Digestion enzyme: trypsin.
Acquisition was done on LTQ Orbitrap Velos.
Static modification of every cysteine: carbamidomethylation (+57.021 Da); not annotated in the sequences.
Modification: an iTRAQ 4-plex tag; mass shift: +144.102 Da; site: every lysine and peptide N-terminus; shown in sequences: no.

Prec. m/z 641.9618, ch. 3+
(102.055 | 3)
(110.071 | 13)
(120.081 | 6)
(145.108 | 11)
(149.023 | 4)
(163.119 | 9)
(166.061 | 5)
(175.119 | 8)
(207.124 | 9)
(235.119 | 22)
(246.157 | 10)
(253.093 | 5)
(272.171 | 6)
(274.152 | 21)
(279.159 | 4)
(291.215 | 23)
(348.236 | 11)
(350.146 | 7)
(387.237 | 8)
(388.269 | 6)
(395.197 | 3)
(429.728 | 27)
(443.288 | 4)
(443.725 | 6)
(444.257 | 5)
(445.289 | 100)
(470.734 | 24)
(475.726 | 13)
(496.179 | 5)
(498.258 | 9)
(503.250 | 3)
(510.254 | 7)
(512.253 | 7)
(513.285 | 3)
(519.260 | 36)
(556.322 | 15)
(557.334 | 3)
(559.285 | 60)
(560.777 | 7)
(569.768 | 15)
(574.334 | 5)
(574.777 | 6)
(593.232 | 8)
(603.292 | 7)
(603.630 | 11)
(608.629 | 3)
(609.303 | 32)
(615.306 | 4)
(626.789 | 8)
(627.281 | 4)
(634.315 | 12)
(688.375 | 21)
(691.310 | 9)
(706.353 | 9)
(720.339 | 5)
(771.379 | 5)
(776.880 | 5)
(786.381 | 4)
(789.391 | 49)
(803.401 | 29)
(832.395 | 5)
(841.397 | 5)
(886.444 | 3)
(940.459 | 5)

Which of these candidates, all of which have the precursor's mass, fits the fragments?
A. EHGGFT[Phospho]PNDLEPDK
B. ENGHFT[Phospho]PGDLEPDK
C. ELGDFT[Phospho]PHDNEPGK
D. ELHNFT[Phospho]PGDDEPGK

Option C.

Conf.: 99%
Matched peaks: 291.215 -> y1 | 348.236 -> y2 | 445.289 -> y3 | 574.334 -> y4 | 688.375 -> y5 | 803.401 -> y6 | 940.459 -> y7 | 470.734 -> y7^2+ | 519.260 -> y8^2+ | 274.152 -> b1 | 387.237 -> b2 | 444.257 -> b3 | 559.285 -> b4 | 706.353 -> b5 | 556.322 -> y4-18 | 279.159 -> y4-17^2+ | 786.381 -> y6-17 | 510.254 -> y8-18^2+ | 560.777 -> y9-98^2+ | 634.315 -> y10-98^2+ | 720.339 -> y12-98^2+ | 776.880 -> y13-98^2+ | 789.391 -> b6-98 | 886.444 -> b7-98 | 512.253 -> b8-98^2+ | 569.768 -> b9-98^2+ | 626.789 -> b10-98^2+ | 691.310 -> b11-98^2+ | 246.157 -> a1 | 609.303 -> p-98^3+ | 207.124 -> internal-PH-28 | 235.119 -> internal-PH | 253.093 -> internal-HD | 350.146 -> internal-PHD | 496.179 -> internal-HDNE | 593.232 -> internal-PHDNE | 102.055 -> immonium E | 110.071 -> immonium H | 120.081 -> immonium F | 145.108 -> intact tag | 557.334 -> y4-18 iso1 | 627.281 -> b10-98^2+ iso1